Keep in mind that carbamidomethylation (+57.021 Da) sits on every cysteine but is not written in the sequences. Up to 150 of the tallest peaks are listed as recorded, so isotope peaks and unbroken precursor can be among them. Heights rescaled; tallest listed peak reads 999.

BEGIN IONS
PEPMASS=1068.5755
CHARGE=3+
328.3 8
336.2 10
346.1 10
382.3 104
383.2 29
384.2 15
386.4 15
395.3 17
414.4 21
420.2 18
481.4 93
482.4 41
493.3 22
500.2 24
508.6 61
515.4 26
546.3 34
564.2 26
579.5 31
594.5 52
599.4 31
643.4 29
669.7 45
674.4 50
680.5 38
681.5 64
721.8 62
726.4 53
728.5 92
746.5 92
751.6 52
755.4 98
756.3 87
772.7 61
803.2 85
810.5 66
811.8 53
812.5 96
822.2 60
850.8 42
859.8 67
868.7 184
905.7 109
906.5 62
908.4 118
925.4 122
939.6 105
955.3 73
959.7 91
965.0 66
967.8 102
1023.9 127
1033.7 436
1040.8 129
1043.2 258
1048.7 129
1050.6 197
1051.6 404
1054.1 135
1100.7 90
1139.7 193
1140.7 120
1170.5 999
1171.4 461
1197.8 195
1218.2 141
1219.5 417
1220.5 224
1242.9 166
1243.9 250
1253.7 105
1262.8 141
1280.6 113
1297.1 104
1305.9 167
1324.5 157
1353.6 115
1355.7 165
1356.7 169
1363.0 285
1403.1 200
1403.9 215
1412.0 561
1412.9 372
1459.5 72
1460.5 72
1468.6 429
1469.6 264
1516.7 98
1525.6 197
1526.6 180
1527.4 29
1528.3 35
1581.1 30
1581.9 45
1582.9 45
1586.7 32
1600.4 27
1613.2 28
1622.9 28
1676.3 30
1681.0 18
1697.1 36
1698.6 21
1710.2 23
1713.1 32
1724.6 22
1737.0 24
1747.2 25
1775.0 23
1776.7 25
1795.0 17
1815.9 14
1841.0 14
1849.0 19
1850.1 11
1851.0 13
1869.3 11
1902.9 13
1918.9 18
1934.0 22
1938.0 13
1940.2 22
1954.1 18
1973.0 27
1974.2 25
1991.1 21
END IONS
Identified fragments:
382.3: y3
383.2: y3 iso1
481.4: y4
482.4: y4 iso1
594.5: y5
643.4: b5
681.5: y6
755.4: b6-NH3 or b13++
803.2: b14-H2O++
810.5: y7
868.7: b15++
925.4: b16++
939.6: y8
959.7: b17-H2O++
1050.6: y9-H2O
1051.6: y9-NH3
1054.1: y19++
1139.7: y10
1140.7: y10 iso1
1197.8: b21++
1305.9: b23++
1355.7: y12
1356.7: y12 iso1
1412.0: b25++
1468.6: b26++ or y13
1525.6: b27++
1581.9: y14
1582.9: y14 iso1
1622.9: b14
1991.1: y18-H2O
Candidate: IYSLR(+10.01)EPQTPTNVIILSEAEEESLVLNK(+8.01)
Confidence: confident, 99%
Formula: C129[13C]12H233N29[15N]6O48 | Calculated monoisotopic mass: 3202.7092 Da | Precursor mass error: -1.4 ppm | Bond coverage: 13 of 27 | Source protein: Nuclear pore complex protein Nup88 (NUP88, Q99567) | Residues: 199-226 | Taxon: Homo sapiens | Precursor neutral mass: 3202.705 Da | Order not fixed by the main ion series: I1-R5, E6-T9, P10-I14, S17-E18, A19-E20, L26-N27

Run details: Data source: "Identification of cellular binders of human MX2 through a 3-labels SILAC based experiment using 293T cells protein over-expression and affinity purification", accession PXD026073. The material is from Homo sapiens. Peptides were produced with trypsin as the protease. The instrument in this experiment was LTQ Orbitrap Velos. Fragment tolerance: 0.5 m/z.